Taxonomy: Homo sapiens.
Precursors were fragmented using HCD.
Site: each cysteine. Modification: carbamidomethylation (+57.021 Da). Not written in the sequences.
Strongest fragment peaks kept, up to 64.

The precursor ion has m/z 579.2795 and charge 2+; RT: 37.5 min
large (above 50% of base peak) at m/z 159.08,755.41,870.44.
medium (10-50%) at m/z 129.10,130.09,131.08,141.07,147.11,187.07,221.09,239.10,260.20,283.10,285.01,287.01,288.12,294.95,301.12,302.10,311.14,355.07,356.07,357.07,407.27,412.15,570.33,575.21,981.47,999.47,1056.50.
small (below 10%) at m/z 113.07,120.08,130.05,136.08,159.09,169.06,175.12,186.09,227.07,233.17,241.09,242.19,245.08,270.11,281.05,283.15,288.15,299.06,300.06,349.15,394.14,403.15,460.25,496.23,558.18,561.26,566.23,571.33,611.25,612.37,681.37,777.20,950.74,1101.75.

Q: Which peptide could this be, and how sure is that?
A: TGEDGQYFLK (0.99)

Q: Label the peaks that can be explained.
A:
* 159.08 = b2+
* 755.41 = y6+
* 870.44 = y7+
* 131.08 = a2+
* 147.11 = y1+
* 570.33 = y4+
* 407.27 = y3+
* 260.20 = y2+
* 130.09 = y1-NH3+
* 1056.50 = y9+
* 129.10 = y1-H2O+
* 301.12 = int DGQ
* 187.07 = int GE
* 288.12 = b3+
* 311.14 = int YF
* 141.07 = b2-H2O+
* 302.10 = int GED
* 981.47 = y8-H2O+
* 349.15 = int GQY
* 227.07 = int ED-H2O
* 120.08 = Imm-F
* 245.08 = int ED
* 186.09 = int GQ
* 242.19 = y2-H2O+
* 403.15 = b4+
* 136.08 = Imm-Y
* 270.11 = b3-H2O+
* 283.15 = int YF-CO
* 169.06 = int GE-H2O
* 496.23 = int GQYF

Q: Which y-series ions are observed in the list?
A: y1, y2, y3, y4, y6, y7 and y9.